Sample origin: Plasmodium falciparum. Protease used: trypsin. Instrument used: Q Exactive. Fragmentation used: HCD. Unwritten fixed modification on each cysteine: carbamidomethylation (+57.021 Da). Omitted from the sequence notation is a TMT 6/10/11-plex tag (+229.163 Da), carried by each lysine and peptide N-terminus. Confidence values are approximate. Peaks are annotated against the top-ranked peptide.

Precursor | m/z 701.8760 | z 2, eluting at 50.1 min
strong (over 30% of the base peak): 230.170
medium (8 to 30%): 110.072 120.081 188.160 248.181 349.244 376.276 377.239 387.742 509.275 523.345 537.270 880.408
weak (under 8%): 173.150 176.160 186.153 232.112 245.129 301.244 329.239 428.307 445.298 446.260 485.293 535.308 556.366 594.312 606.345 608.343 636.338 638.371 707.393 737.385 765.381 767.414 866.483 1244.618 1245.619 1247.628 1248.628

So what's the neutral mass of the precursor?
Neutral mass = 2 × (m/z − 1.00728) = 1401.737 Da.

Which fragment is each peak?
376.28: y1, 523.35: y2, 638.37: y3, 767.41: y4, 866.48: y5, 377.24: b1, 537.27: b2, 636.34: b3, 765.38: b4, 880.41: b5, 349.24: a1, 509.28: a2, 608.34: a3, 737.39: a4, 120.08: immonium F, 230.17: tag ion

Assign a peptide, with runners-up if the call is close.
* FCVEDFK [0.99]

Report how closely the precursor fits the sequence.
The error is +0.4 ppm, given a calculated m/z of 701.8757.

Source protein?
Heat shock 70 kDa protein (P11144), residues 252 to 258.

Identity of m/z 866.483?
The signal at m/z 866.483 is annotated y5: the last 5 residues (VEDFK), charge 1+.